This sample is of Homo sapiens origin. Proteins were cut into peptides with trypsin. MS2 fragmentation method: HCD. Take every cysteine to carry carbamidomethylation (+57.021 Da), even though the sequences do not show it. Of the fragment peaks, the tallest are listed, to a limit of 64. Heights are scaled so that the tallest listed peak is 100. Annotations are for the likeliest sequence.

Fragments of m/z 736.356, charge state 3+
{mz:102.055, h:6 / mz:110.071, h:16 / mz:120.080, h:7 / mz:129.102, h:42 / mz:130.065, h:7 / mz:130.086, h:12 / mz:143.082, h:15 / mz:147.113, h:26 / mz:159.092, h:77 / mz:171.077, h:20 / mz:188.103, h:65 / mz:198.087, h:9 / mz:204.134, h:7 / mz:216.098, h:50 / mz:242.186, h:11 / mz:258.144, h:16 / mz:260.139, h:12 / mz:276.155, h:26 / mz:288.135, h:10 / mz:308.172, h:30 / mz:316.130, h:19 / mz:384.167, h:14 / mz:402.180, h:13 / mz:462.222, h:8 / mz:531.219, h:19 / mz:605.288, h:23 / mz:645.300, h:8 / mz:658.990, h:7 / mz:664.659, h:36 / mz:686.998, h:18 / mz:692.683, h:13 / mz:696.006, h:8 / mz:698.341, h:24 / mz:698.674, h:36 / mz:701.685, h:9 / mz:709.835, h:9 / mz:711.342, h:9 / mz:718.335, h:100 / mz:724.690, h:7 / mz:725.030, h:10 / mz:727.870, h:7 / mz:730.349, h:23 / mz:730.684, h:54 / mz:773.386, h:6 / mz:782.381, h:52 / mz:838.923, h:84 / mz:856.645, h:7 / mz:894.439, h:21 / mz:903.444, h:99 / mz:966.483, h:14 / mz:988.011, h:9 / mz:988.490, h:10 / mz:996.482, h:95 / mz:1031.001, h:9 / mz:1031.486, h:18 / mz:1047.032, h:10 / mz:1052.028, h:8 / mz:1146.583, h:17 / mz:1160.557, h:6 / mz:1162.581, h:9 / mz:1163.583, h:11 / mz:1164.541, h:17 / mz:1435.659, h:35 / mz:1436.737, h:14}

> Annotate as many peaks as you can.
147.113 y1, 276.155 y2, 462.222 y4, 605.288 y9^2+, 1435.659 y11, 718.335 y11^2+, 782.381 y12^2+, 838.923 y13^2+, 903.444 y14^2+, 996.482 y15^2+, 664.659 y15^3+, 698.341 y16^3+, 216.098 b2, 402.180 b3, 531.219 b4, 727.870 b11^2+, 129.102 y1-H2O, 130.086 y1-NH3, 258.144 y2-H2O, 773.386 y12-H2O^2+, 894.439 y14-H2O^2+, 198.087 b2-H2O, 384.167 b3-H2O, 188.103 a2, 730.349 precursor-H2O^3+, 730.684 precursor-NH3^3+, 242.186 internal LK, 260.139 internal TW-CO, 288.135 internal TW, 316.130 internal WE, 102.055 imm. E, 110.071 imm. H, 159.092 imm. W, 698.674 y16^3+ iso1

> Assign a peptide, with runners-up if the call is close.
NTWELKPEYRHYQGEEK
Confidence in the match: 99%